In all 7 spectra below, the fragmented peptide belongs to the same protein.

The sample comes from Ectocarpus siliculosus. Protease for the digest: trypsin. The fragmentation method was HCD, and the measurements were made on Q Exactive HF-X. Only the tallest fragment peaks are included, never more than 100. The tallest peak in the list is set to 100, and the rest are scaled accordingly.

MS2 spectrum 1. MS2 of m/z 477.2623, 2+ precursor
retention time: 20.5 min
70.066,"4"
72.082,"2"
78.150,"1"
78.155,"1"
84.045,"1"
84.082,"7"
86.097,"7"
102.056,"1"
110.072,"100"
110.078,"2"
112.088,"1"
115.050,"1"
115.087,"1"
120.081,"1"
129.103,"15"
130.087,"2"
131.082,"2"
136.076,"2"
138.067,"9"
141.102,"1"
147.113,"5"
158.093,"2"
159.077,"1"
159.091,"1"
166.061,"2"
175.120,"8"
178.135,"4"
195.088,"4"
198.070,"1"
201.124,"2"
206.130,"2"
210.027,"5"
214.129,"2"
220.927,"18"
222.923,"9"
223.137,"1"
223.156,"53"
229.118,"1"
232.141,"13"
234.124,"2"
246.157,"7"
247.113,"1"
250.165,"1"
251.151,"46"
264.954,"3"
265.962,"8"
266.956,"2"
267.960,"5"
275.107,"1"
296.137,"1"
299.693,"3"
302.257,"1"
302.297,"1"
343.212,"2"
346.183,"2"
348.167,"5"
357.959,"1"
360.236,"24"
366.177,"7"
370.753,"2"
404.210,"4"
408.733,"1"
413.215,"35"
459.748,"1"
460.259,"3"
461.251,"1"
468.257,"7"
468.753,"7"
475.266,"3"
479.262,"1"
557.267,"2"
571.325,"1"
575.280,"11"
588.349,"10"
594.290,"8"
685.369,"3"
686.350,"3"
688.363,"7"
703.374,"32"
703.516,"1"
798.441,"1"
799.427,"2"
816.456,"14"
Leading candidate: HLDLN[Deamidated]GRK, very strong, 99%
Explained peaks: immonium H (110.072), a2+ (223.156), b2+ (251.151), y6+ (703.374), y3+ (360.236), y1-H2O+ (129.103), y7+ (816.456), y5+ (588.349), b5+ (594.290), p-H2O++ (468.257), immonium K-NH3 (84.082), immonium L/I (86.097), p-NH3++ (468.753), b3+ (366.177), y1+ (147.113), b3-H2O+ (348.167), b7++ (404.210), y6-NH3+ (686.350), y4+ (475.266), y6-H2O+ (685.369), y1-NH3+ (130.087), y7-NH3+ (799.427), int. GR (214.129), y3-NH3+ (343.212), int. LD-CO (201.124), b4+ (479.262), y5-NH3+ (571.325), immonium R-NH3 (112.088), y7-H2O+ (798.441), y7++ (408.733), b4-H2O+ (461.251), int. LD (229.118)

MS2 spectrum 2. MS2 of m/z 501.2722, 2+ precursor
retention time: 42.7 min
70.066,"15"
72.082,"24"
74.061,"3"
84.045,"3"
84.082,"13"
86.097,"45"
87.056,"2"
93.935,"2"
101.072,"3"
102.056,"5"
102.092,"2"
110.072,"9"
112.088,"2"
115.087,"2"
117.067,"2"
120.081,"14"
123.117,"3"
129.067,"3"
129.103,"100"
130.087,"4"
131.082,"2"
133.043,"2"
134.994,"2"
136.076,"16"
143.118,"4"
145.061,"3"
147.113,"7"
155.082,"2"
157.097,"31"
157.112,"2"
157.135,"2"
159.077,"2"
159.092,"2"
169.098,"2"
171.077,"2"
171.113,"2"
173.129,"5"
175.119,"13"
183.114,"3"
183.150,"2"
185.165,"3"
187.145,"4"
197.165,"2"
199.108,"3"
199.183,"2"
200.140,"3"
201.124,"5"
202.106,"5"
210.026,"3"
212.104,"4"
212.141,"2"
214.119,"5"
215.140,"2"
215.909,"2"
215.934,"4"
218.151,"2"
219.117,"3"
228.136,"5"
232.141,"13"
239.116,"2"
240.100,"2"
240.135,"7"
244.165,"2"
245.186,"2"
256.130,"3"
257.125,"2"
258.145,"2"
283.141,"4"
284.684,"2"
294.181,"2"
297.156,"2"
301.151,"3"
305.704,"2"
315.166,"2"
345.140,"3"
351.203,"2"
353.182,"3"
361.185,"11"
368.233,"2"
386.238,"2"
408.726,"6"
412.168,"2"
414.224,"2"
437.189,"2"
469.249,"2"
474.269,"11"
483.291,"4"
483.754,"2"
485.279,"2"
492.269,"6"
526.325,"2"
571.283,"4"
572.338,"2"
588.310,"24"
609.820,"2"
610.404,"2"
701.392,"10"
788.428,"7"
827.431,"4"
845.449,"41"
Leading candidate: GVGSLNLEGR, very strong, 99%
Explained peaks: a2+ (129.103), immonium L/I (86.097), y8+ (845.449), b2+ (157.097), immonium V (72.082), y5+ (588.310), y2+ (232.141), y1+ (175.119), y4+ (474.269), y3+ (361.185), y6+ (701.392), y7+ (788.428), int. GSL-H2O (240.135), p-H2O++ (492.269), b3+ (214.119), immonium E (102.056), int. SL-CO (173.129), int. SL (201.124), int. LN (228.136), y5-NH3+ (571.283), b4-H2O+ (283.141), b9+ (827.431), immonium E-H2O (84.045), int. GS (145.061), b4+ (301.151), int. LN-CO (200.140), int. SL-H2O (183.114), immonium N (87.056), int. SLN (315.166), y6++ (351.203), immonium R-NH3 (112.088), int. SLN-H2O (297.156), y8-H2O++ (414.224), int. GSL (258.145), int. GS-CO (117.067)

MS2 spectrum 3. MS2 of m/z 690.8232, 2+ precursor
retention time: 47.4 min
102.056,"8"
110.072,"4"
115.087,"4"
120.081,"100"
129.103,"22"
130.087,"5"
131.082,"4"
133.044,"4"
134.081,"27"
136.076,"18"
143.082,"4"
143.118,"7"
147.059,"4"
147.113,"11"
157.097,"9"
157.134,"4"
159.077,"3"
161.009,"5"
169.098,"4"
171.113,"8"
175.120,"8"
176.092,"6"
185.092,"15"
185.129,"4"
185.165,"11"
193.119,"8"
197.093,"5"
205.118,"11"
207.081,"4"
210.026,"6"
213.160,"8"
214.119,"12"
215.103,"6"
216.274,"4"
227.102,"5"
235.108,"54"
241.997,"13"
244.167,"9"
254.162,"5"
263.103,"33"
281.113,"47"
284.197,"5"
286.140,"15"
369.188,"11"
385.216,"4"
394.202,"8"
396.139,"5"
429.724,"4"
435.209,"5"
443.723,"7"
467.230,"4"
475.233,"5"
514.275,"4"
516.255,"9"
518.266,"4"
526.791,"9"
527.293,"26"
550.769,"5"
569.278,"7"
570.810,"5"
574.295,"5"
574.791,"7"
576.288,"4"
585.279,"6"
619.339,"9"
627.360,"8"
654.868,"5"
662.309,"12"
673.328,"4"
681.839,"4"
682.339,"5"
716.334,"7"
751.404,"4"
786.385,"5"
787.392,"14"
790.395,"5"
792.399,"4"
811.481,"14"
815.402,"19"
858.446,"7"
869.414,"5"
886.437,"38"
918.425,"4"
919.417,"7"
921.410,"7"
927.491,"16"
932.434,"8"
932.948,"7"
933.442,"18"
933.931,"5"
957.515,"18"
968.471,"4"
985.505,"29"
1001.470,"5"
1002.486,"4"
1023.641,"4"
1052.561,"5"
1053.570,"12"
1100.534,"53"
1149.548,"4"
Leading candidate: VNSGRDSVAVDFD, very strong, 99%
Explained peaks: immonium F (120.081), b11+ (1100.534), y2+ (281.113), b9+ (886.437), y2-H2O+ (263.103), b10+ (985.505), b8+ (815.402), a10+ (957.515), int. AVD (286.140), b2+ (214.119), a9+ (858.446), b9++ (443.723), b7+ (716.334), b9-NH3++ (435.209), b11++ (550.769), y3+ (396.139), b2-NH3+ (197.093), b9-NH3+ (869.414), b5+ (514.275)

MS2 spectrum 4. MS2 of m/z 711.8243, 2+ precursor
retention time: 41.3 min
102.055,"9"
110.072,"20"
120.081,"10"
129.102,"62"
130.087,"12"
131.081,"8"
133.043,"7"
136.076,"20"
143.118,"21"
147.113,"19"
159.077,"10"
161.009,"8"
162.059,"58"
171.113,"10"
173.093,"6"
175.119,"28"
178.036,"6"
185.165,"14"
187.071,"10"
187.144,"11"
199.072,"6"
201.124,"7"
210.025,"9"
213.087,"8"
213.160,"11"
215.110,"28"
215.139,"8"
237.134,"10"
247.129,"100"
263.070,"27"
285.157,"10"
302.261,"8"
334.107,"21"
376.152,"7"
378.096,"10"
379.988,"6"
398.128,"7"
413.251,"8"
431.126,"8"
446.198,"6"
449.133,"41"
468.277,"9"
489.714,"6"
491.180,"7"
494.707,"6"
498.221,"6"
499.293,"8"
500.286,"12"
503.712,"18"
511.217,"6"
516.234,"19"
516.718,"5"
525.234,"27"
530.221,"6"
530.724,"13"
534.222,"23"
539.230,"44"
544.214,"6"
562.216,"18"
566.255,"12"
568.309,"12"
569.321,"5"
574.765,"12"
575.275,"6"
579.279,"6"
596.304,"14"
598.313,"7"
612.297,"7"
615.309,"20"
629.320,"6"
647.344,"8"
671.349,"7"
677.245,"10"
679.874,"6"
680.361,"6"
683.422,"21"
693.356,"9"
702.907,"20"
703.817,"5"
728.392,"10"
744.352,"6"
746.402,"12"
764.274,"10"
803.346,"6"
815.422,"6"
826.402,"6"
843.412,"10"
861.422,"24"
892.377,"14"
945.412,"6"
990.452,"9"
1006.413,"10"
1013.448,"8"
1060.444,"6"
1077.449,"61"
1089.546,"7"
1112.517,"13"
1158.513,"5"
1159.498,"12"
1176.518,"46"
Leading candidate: ADM[Oxidation]DIDSKNAVID, very strong, 99%
Explained peaks: y2+ (247.129), b10+ (1077.449), b11+ (1176.518), b10++ (539.230), b4+ (449.133), y8+ (861.422), a5+ (534.222), b3+ (334.107), b5+ (562.216), b9++ (503.712), b8+ (892.377), b11-CH4SO+ (1112.517), y7+ (746.402), b11-NH3+ (1159.498), b6+ (677.245), b9+ (1006.413), a2+ (159.077), b7+ (764.274), y7-H2O+ (728.392), y8-H2O+ (843.412), int. NAV (285.157), b2+ (187.071), int. DM[Oxidation]D (378.096), b4-H2O+ (431.126), int. KNAV (413.251), b10-CH4SO+ (1013.448), y10+ (1089.546), int. DM[Oxidation]DI (491.180), int. M[Oxidation]DI (376.152), b5-CH4SO+ (498.221), b10-H2O++ (530.221), b5-H2O+ (544.214), b9-H2O++ (494.707), b11-H2O+ (1158.513)

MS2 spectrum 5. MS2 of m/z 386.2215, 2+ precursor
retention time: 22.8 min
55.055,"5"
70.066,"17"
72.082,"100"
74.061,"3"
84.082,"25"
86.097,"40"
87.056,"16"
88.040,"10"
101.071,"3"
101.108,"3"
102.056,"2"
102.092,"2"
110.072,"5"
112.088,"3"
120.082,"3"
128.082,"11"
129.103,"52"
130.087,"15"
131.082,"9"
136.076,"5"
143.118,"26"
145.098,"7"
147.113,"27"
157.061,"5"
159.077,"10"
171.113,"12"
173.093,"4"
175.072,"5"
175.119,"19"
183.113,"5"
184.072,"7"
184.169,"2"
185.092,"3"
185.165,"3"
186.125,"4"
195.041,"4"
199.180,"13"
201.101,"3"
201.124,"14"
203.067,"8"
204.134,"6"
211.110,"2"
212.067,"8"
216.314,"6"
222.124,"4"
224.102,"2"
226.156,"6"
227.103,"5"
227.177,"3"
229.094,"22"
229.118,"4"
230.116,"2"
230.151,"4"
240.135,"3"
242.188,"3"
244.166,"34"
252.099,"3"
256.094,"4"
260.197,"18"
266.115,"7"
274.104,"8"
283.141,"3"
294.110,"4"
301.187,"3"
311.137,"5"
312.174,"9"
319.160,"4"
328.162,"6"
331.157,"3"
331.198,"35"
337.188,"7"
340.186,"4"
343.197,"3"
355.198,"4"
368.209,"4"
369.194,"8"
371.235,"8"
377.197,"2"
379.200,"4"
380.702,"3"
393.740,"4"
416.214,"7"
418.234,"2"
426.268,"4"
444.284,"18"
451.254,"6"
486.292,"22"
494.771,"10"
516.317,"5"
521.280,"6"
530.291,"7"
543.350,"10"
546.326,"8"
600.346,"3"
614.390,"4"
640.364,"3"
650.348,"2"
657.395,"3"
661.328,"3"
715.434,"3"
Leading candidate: NNVISPK, very strong, 99%
Explained peaks: immonium V (72.082), y1-H2O+ (129.103), immonium L/I (86.097), y3+ (331.198), y2+ (244.166), y1+ (147.113), immonium K-NH3 (84.082), b2+ (229.094), y4+ (444.284), immonium P (70.066), a1+ (87.056), y1-NH3+ (130.087), int. IS (201.124), y5+ (543.350), b2-NH3+ (212.067), y2-H2O+ (226.156), b3+ (328.162), int. IS-H2O (183.113), b3-NH3+ (311.137), y4-H2O+ (426.268), immonium K (101.108), a2+ (201.101), y6-NH3+ (640.364), y6+ (657.395), int. SP (185.092)

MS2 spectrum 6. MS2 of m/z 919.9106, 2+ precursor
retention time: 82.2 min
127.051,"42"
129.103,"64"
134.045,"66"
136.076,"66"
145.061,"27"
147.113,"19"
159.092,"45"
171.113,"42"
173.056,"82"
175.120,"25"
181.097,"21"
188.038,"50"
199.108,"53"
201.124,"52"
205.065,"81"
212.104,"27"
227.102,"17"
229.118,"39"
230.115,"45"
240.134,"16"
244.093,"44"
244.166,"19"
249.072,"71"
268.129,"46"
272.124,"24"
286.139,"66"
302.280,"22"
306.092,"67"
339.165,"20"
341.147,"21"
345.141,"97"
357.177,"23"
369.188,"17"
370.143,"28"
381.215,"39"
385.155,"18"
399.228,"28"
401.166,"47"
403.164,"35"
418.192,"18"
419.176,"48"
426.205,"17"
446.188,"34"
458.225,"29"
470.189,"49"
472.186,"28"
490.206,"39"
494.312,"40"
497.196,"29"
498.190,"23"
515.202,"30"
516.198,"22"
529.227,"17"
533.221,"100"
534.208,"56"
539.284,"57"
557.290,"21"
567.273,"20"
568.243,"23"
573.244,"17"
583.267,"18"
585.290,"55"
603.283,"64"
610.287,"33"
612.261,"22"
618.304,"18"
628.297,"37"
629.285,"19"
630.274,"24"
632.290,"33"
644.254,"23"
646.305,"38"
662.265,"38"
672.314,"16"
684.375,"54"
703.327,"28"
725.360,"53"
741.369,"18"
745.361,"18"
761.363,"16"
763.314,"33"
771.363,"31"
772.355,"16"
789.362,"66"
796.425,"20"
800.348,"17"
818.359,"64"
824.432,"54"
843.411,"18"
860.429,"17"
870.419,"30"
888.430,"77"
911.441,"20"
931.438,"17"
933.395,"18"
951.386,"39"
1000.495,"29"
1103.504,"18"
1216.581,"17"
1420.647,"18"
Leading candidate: GM[Oxidation]PTSLWVSTTQDLGDD, very strong, 99%
Explained peaks: int. TQD (345.141), b2+ (205.065), b8+ (888.430), y2+ (249.072), y3+ (306.092), b7+ (789.362), int. PTS (286.139), y1+ (134.045), b6+ (603.283), b6-CH4SO+ (539.284), y5+ (534.208), b8-CH4SO+ (824.432), int. PTSLWV (684.375), b7-CH4SO+ (725.360), y4+ (419.176), y4-H2O+ (401.166), int. PTS-H2O (268.129), immonium W (159.092), y9+ (951.386), y6+ (662.265), b4+ (403.164), int. TTQD (446.188), y7+ (763.314), b8-H2O+ (870.419), int. TQDL (458.225), int. PTSL (399.228), b5-H2O+ (472.186), y6-H2O+ (644.254), int. QDL (357.177), y5-H2O+ (516.198), b4-CH4SO+ (339.165), b13+ (1420.647), b4-H2O+ (385.155), int. STTQ (418.192), a7+ (761.363)

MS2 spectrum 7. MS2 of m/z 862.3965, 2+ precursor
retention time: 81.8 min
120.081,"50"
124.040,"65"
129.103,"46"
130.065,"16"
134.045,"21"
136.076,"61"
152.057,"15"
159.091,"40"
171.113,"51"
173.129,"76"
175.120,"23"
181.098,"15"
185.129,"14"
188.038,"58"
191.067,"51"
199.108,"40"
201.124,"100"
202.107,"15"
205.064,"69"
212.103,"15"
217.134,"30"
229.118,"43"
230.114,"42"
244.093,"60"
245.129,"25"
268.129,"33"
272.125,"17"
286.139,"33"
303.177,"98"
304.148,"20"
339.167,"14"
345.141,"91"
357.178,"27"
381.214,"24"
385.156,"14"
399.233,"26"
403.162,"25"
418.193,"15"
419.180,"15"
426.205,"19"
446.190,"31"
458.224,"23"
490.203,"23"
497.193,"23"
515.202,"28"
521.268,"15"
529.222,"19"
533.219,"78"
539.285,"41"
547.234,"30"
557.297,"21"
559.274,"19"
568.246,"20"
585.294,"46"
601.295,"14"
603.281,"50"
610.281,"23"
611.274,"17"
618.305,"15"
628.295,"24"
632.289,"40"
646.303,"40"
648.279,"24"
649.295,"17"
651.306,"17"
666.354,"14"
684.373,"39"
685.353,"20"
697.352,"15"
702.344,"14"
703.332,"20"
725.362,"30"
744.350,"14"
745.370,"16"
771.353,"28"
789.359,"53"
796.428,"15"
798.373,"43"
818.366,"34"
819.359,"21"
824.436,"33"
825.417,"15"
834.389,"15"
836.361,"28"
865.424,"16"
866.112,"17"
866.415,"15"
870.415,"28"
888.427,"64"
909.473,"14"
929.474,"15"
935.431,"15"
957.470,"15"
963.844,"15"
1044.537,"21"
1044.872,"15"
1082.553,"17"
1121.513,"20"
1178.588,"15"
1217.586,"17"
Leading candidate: GM[Oxidation]PTSLWVSTTQDLGD, very strong, 99%
Explained peaks: int. TQD (345.141), b2+ (205.064), b8+ (888.427), b7+ (789.359), y2+ (191.067), b6+ (603.281), b6-CH4SO+ (539.285), immonium W (159.091), int. PTSLWV (684.373), y3-H2O+ (286.139), int. TTQD (446.190), b7-CH4SO+ (725.362), y5+ (547.234), b7-H2O+ (771.353), y8+ (836.361), b8-H2O+ (870.415), int. QDL (357.178), b4+ (403.162), y6+ (648.279), b5+ (490.203), int. TQDL (458.224), y1+ (134.045), y3+ (304.148), y10+ (1121.513), y5-H2O+ (529.222), int. STTQ (418.193), y9+ (935.431), y4+ (419.180), b4-CH4SO+ (339.167), b4-H2O+ (385.156)

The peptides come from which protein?
Adhesin domain-containing protein (Esi_0024_0144, D8LJ91).

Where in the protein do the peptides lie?
GVGSLNLEGR (68-77), GMPTSLWVSTTQDLGD (99-114), GMPTSLWVSTTQDLGDD (99-115), ADMDIDSKNAVID (122-134), VNSGRDSVAVDFD (137-149), HLDLNGRK (163-170), NNVISPK (221-227).

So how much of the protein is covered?
Residues covered: 68; residues in the protein: 292; coverage: 23%.